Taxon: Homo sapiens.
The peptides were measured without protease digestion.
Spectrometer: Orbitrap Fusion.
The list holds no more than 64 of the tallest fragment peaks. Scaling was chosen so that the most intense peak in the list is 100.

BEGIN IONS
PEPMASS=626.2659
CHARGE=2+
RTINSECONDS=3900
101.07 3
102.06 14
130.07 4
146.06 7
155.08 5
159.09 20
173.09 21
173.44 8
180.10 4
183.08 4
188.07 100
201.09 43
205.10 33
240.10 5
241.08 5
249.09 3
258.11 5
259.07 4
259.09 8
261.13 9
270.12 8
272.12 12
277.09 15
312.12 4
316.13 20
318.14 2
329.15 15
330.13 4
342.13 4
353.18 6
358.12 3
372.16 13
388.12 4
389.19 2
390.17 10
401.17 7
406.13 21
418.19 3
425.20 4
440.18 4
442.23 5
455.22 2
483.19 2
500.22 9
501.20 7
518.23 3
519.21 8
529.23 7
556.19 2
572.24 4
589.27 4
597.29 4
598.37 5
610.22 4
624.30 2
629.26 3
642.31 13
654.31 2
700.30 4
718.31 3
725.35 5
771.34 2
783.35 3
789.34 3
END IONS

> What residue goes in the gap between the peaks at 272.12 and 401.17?
The gap comes to 129.05. The residue that fits is glutamate (E), residue mass 129.04.

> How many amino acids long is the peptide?
Residue count: 10.

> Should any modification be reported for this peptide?
Yes. To report: oxidation on M7.

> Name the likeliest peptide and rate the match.
AEAEQLM[+15.9949]EEW
Match confidence: 0.99

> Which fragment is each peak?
[(201.09, "b2"), (205.10, "y1"), (173.09, "a2"), (406.13, "int. M[+15.9949]EE"), (316.13, "y2-18"), (159.09, "imm. W"), (329.15, "int. AEQ"), (102.06, "imm. E"), (372.16, "int. LM[+15.9949]E-18"), (642.31, "b6"), (272.12, "b3"), (390.17, "int. LM[+15.9949]E"), (519.21, "int. LM[+15.9949]EE"), (401.17, "b4"), (529.23, "b5"), (442.23, "int. AEQL"), (725.35, "b7-64"), (388.12, "int. M[+15.9949]EE-18"), (610.22, "y4"), (183.08, "b2-18"), (330.13, "int. EAE"), (312.12, "int. EAE-18"), (518.23, "int. EQLM[+15.9949]"), (101.07, "imm. Q"), (789.34, "b7"), (771.34, "b7-18"), (389.19, "int. QLM[+15.9949]"), (624.30, "b6-18")]

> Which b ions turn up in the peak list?
b2, b3, b4, b5, b6 and b7.

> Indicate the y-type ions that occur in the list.
y1 and y4.